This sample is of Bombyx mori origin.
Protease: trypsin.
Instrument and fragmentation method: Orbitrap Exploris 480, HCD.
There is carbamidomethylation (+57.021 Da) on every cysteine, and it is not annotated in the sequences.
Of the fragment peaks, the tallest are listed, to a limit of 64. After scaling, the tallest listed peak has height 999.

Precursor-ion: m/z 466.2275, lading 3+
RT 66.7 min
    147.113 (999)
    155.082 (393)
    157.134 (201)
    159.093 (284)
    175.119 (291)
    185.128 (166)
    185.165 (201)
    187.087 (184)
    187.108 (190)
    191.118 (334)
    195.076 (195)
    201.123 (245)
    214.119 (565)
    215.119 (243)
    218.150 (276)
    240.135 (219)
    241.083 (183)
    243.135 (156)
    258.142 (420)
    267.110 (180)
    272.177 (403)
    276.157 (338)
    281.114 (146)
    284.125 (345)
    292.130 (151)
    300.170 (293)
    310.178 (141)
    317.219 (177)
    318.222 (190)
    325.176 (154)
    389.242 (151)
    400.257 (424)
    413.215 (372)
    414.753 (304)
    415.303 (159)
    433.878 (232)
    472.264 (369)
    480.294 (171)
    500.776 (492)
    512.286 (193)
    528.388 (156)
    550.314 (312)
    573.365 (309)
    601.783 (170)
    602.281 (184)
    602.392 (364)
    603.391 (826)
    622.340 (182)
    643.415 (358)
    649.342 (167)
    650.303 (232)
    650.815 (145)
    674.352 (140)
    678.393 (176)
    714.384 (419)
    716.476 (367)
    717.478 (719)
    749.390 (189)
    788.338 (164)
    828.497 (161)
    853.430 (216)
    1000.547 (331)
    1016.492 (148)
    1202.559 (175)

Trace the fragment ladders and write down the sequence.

Precursor m/z 466.2275 at 3+ works out to 1395.661 Da neutral mass.

The y-ion series, read from the C-terminus, with a start of 19.018 (water plus a proton):
y1 147.113: +128.095 = K
y2 276.157: +129.044 = E
y3 413.215: +137.058 = H
y4 512.286: +99.071 = V
y5 649.342: +137.056 = H
y7 853.430: +204.088 = possibly F + G (order not shown)
y8 1016.492: +163.062 = Y
y 1202.559: +186.067 = possibly W, or A + D, or E + G (order not shown)
Step from the final y ion to the whole peptide (MH+): 194.11 = perhaps P + P

Putting the steps together: <194.11><186.067>Y<204.088>HVHEK. This is not a full sequence.

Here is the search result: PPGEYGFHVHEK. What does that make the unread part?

The gap of 194.11 is PP, calculated 194.106.
The gap of 186.067 is GE, calculated 186.064.
The gap of 204.088 is GF, calculated 204.090.
Its calculated mass is 1395.657 Da, and the precursor gives 1395.661.

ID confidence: 0.99
Annotation: 147.113 y1+; 258.142 y2-H2O+; 276.157 y2+; 284.125 int(PGE); 325.176 y5++; 413.215 y3+; 433.878 y11+++; 512.286 y4+; 601.783 y10++; 602.281 y10++ M+1; 649.342 y5+; 650.303 y11++; 853.430 y7+; 1016.492 y8+; 1202.559 y10+